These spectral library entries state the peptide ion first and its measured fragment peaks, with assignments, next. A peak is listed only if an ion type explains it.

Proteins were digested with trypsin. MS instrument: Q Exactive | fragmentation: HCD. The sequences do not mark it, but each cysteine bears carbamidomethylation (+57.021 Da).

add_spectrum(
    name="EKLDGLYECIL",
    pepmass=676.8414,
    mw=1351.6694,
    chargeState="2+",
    MZ=[240.134,245.185,258.146,286.140,353.219,371.230,435.133,453.144,468.245,638.352,656.362,801.416,819.428,948.460,1108.493],
    ab=[91,26,33,79,61,35,25,69,81,100,69,71,30,25,27],
    ion=["b2-H2O","y2","b2","internal LDG","b3-H2O","b3","internal YEC-H2O","internal YEC","b4-H2O","b6-H2O","b6","b7-H2O","b7","b8","b9"]
)
Conf.: confident